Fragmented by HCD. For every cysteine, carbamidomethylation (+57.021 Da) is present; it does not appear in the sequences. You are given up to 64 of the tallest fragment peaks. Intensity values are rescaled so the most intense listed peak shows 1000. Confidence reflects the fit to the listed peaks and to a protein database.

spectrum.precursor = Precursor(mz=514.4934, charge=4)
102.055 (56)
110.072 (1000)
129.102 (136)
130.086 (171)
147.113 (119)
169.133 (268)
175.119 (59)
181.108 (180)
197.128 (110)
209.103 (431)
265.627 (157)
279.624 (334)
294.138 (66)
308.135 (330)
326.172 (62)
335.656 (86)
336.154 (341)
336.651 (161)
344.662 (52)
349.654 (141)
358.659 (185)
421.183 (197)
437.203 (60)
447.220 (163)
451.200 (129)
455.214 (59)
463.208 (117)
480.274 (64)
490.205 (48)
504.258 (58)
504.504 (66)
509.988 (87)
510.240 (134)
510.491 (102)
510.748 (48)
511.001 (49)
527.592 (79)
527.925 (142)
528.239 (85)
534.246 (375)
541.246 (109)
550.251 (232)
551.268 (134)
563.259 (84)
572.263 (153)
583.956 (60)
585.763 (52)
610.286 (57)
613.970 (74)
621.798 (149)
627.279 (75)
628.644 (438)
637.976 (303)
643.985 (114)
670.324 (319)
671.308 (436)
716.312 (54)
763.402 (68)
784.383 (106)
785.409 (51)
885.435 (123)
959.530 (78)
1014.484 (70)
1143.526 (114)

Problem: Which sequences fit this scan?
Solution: HAPDHGTPVEETLHACQR (confidence 99%)

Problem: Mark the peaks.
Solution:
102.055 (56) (E immonium)
110.072 (1000) (H immonium)
129.102 (136) (unknown)
130.086 (171) (unknown)
147.113 (119) (unknown)
169.133 (268) (int. PV-CO)
175.119 (59) (y1)
181.108 (180) (a2)
197.128 (110) (int. PV)
209.103 (431) (b2)
265.627 (157) (unknown)
279.624 (334) (b5++)
294.138 (66) (unknown)
308.135 (330) (b6++)
326.172 (62) (int. PVE)
335.656 (86) (unknown)
336.154 (341) (y5++)
336.651 (161) (unknown)
344.662 (52) (unknown)
349.654 (141) (b7-H2O++)
358.659 (185) (b7++)
421.183 (197) (b4)
437.203 (60) (unknown)
447.220 (163) (y11+++)
451.200 (129) (unknown)
455.214 (59) (int. PVEE)
463.208 (117) (y3)
480.274 (64) (unknown)
490.205 (48) (unknown)
504.258 (58) (unknown)
504.504 (66) (unknown)
509.988 (87) (p-H2O++++)
510.240 (134) (p-NH3++++)
510.491 (102) (p-NH3++++ M+1)
510.748 (48) (unknown)
511.001 (49) (unknown)
527.592 (79) (unknown)
527.925 (142) (unknown)
528.239 (85) (unknown)
534.246 (375) (y4)
541.246 (109) (unknown)
550.251 (232) (unknown)
551.268 (134) (unknown)
563.259 (84) (y9-H2O++)
572.263 (153) (y9++)
583.956 (60) (unknown)
585.763 (52) (b11++)
610.286 (57) (unknown)
613.970 (74) (unknown)
621.798 (149) (y10++)
627.279 (75) (b12-H2O++)
628.644 (438) (unknown)
637.976 (303) (unknown)
643.985 (114) (unknown)
670.324 (319) (y11++)
671.308 (436) (y5)
716.312 (54) (b7)
763.402 (68) (unknown)
784.383 (106) (y6)
785.409 (51) (unknown)
885.435 (123) (y7)
959.530 (78) (unknown)
1014.484 (70) (y8)
1143.526 (114) (y9)